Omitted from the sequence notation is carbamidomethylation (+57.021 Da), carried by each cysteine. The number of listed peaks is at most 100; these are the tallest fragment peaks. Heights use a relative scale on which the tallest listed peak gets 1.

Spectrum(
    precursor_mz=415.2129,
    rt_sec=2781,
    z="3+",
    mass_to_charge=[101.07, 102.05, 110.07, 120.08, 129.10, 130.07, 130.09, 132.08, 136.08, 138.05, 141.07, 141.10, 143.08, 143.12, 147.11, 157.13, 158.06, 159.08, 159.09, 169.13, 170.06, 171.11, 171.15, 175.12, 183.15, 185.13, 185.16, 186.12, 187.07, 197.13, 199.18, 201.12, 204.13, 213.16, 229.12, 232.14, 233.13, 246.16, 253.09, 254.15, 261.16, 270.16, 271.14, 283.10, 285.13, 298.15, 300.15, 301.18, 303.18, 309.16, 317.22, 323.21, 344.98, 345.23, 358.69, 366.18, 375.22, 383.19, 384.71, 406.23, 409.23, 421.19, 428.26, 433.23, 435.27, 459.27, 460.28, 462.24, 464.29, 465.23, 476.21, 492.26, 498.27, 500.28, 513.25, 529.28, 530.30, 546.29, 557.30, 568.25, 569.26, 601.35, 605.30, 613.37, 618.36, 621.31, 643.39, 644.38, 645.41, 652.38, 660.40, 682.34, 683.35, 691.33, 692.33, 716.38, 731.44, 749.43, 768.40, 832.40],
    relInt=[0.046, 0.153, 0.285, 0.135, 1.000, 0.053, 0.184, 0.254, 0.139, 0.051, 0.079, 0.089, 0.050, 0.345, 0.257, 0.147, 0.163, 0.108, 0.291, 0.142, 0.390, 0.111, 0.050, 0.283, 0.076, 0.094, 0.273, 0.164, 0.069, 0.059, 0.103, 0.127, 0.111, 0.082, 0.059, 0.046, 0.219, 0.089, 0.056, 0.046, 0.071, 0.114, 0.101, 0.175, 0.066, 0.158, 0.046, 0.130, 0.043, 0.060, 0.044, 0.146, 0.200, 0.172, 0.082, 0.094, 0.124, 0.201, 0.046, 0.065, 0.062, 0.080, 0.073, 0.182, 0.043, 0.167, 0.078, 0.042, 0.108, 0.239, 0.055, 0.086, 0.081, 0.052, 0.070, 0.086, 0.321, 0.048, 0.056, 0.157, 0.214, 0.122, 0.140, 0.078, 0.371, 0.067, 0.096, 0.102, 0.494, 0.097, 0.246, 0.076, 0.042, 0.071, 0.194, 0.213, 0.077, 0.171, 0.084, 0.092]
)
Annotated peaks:
175.12  y1 +R
246.16  y2 +A
345.23  y3 +V
492.26  y4 +M(+15.99)
832.40  y7 +PNE
465.23  y8++ +P
529.28  y9++ +K
428.26  y4-CH4SO
768.40  y7-CH4SO
433.23  y8-CH4SO++
298.15  b2-NH3
102.05  immonium E
159.09  immonium W
Putative peptide: WKPPNEM(+15.99)VAR (prob. 90%)
Modifications: oxidation on M7
Error: -0.8 ppm
Matched intensity: 14%
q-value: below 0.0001
Observed mass: 1242.617 Da
Order taken from the database: P4-E6

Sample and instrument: Protein digestion was performed with trypsin. Acquisition details: instrument Orbitrap Exploris 480, fragmentation HCD.